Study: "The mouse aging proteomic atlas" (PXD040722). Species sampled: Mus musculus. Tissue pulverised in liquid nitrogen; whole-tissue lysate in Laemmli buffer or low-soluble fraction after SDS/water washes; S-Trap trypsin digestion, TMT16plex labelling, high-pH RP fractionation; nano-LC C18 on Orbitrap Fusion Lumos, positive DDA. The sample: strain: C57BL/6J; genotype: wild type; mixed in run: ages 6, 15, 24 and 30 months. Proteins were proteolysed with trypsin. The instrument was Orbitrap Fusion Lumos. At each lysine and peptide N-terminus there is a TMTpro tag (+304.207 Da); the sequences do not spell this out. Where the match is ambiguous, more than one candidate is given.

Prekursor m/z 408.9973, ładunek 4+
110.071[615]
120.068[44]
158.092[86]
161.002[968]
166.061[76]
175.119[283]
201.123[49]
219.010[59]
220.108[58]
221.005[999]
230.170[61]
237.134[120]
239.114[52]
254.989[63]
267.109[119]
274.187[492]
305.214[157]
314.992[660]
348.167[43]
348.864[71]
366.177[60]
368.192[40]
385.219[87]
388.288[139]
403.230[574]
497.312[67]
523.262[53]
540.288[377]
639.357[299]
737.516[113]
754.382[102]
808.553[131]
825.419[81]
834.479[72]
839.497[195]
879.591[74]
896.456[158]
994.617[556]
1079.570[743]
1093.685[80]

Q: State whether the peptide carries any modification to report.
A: The answer is no.

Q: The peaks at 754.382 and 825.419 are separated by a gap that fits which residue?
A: The gap comes to 71.037. The residue that fits is alanine (A), residue mass 71.037.

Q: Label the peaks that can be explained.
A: 175.12 (y1); 274.19 (y2); 403.23 (y3); 540.29 (y4); 639.36 (y5); 754.38 (y6); 825.42 (y7); 896.46 (y8); 737.52 (b1); 808.55 (b2); 879.59 (b3); 994.62 (b4); 1093.69 (b5); 158.09 (y1-NH3); 385.22 (y3-H2O); 523.26 (y4-NH3); 237.13 (internal VH); 239.11 (internal HE-CO); 267.11 (internal HE); 348.17 (internal VHE-H2O); 366.18 (internal VHE); 110.07 (H immonium); 305.21 (cleaved tag)

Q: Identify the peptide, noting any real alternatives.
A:
1) KAADVHEVR [confident]